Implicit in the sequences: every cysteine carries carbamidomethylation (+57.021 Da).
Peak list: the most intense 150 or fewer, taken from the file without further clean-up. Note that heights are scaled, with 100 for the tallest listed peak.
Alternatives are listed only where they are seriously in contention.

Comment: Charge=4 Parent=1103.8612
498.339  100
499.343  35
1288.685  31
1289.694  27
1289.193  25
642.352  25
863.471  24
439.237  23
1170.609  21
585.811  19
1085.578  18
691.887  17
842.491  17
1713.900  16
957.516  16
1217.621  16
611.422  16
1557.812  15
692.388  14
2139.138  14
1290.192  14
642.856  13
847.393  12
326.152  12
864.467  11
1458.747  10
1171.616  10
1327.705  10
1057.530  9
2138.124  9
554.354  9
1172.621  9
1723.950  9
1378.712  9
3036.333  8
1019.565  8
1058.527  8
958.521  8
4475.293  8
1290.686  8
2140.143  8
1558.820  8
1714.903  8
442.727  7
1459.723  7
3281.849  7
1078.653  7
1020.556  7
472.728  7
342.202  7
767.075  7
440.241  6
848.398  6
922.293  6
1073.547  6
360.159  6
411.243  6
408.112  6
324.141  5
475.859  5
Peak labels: 498.34 -> y4, 611.42 -> y5, 842.49 -> y7, 957.52 -> y8, 1085.58 -> y9, 1327.71 -> y11, 1458.75 -> y12, 1557.81 -> y13, 1713.90 -> y15, 2138.12 -> y19, 1288.69 -> y23(2+), 847.39 -> b8, 472.73 -> b9(2+), 1057.53 -> b10, 1170.61 -> b11, 585.81 -> b11(2+), 642.35 -> b12(2+), 691.89 -> b13(2+), 1723.95 -> b16, 326.15 -> internal PPM, 342.20 -> internal LLD, 360.16 -> internal VME, 439.24 -> internal IPPM, 440.24 -> internal IPPM M+1, 499.34 -> y4 M+1, 642.86 -> b12(2+) M+1, 692.39 -> b13(2+) M+1, 848.40 -> b8 M+1, 958.52 -> y8 M+1, 1058.53 -> b10 M+1, 1171.62 -> b11 M+1, 1172.62 -> b11 M+2, 1289.19 -> y23(2+) M+1, 1289.69 -> y23(2+) M+2, 1290.19 -> y23(2+) M+3, 1558.82 -> y13 M+1, 1714.90 -> y15 M+1, 2139.14 -> y19 M+1, 2140.14 -> y19 M+2
Putative peptide: GDVFGKDQPIILVLLDIPPMLPVLDGVVMELQDCALPLLR
Reliability: 0.90
Chemical formula: C202H335N47O56S3
Theoretical neutral mass: 4411.3973 Da
Matched intensity: 78%
Bonds covered: 18 of 39
From protein: Malate dehydrogenase (LOC127355049, A0A8C4GJ15)
Protein positions: 27-66
Order not shown by the fragments: G1-Q8, L14-D16, P18-L21, P22-D25, G26-V27, E30-L31, C34-A35, P37-R40

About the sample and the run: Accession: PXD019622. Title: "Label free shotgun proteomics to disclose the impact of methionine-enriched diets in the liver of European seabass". This sample is of Dicentrarchus labrax origin. Recorded for this sample: material: liver; time: 85 days of feeding. Digest: trypsin. Mass spectrometer: Q Exactive.